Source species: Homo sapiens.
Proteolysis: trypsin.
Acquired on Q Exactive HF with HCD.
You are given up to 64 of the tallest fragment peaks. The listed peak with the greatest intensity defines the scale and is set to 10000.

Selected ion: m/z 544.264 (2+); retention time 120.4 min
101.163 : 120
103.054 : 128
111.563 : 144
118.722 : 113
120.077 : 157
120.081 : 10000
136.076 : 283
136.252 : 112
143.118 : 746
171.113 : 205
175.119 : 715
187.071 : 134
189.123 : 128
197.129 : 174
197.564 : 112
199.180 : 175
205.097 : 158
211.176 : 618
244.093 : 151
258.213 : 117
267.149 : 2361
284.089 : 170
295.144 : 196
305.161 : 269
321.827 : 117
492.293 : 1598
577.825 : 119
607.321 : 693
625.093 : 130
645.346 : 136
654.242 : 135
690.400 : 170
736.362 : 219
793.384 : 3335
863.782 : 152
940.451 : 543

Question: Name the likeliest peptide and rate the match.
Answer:
- FFGEDGIFR (confidence 99%)

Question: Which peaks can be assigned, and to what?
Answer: 120.081 is imm(F), 143.118 is int GI-CO, 171.113 is int GI, 175.119 is y1, 187.071 is int GE, 205.097 is int FG, 267.149 is a2, 295.144 is b2, 305.161 is y2-NH3, 492.293 is y4, 607.321 is y5, 736.362 is y6, 793.384 is y7, 940.451 is y8

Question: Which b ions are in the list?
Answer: b2.

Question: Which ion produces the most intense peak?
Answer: The annotation at m/z 120.081 is imm(F), which stands for the immonium ion of phenylalanine.

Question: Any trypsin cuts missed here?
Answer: Missed sites: 0.

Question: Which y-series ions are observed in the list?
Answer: y1, y4, y5, y6, y7 and y8.